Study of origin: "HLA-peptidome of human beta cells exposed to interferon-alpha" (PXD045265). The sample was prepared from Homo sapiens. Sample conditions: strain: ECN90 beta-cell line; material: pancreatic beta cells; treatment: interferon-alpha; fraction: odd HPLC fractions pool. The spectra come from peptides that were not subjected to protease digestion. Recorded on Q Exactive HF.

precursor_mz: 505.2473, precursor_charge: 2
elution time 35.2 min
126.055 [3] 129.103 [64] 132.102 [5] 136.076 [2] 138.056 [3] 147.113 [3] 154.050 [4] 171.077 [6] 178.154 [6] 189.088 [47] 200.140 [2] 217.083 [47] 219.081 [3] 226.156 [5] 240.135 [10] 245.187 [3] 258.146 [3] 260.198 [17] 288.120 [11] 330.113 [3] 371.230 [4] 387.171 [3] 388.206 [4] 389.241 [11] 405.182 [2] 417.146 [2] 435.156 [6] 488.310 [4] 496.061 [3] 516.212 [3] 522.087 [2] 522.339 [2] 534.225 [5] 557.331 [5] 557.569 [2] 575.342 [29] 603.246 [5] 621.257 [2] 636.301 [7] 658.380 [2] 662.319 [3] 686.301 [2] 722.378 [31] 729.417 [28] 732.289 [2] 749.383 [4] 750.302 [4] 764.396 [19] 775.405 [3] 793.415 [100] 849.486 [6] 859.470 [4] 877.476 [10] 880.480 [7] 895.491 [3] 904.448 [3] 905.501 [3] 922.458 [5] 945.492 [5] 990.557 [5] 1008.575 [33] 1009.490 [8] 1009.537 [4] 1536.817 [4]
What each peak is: 132.102 y1, 189.088 a2, 217.083 b2, 219.081 internal AM[Oxidation], 240.135 internal EK-H2O, 258.146 internal EK, 260.198 y2, 288.120 b3, 371.230 y3-H2O, 388.206 y7-H2O++, 389.241 y3, 405.182 internal AM[Oxidation]SV, 417.146 b4-H2O, 435.156 b4, 488.310 y4, 557.331 y5-H2O, 575.342 y5, 603.246 b6-H2O, 621.257 b6, 658.380 y6-CH4SO, 686.301 b7-CH4SO, 722.378 y6, 729.417 y7-CH4SO, 732.289 b7-H2O, 750.302 b7, 775.405 y7-H2O, 793.415 y7, 904.448 y8-H2O, 922.458 y8, 1009.490 prec
Shortlist:
#1 SEAM[Oxidation]SVEKI (prob. 99%)
Chemical formula: C41H72N10O17S
Error: +0.3 ppm
Intensity explained: 63%
From protein: Parafibromin (CDC73, Q6P1J9)
Residues: 174-182
Observed mass: 1008.480 Da